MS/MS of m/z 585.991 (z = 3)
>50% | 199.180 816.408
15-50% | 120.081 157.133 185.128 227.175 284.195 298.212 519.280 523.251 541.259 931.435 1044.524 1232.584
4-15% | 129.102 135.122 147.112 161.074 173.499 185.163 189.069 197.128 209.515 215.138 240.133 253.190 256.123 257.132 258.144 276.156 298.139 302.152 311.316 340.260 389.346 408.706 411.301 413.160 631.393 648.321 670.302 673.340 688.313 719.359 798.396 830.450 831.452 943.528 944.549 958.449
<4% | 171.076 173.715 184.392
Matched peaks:
- y7, 816.408
- int(IL-CO), 199.180
- b2, 185.128
- int(IL), 227.175
- b3, 298.212
- a2, 157.133
- y8, 931.435
- y11, 1232.584
- y9, 1044.524
- y4, 519.280
- int(PAEKD), 541.259
- int(LLG), 284.195
- y7^2+, 408.706
- y6, 719.359
- y2, 276.156
- y2-H2O, 258.144
- int(GM), 189.069
- int(GM-CO), 161.074
- y1-H2O, 129.102
- int(LGM), 302.152
- int(PAEKDE), 670.302
- y5, 648.321
- int(ILL), 340.260
- y7-H2O, 798.396
- int(PAE), 298.139
- y12^2+, 673.340
- y1, 147.112
- b4, 411.301
Leading candidate: LAILLGMLDPAEKDEK (99%)
Mods: none | Matched intensity: 76% | Observed mass: 1754.951 Da

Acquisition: Sample: Homo sapiens. Recorded for this sample: strain: HCA2-hTert; material: primary fibroblasts; genotype: wild type; treatment: heavy SILAC labeling (13C6 Arg, 13C6 Lys); time: 4 days of labeling; medium: SILAC MEM with 15% dialyzed FBS; setting: confluent quiescent culture. Peptide fragmentation: HCD.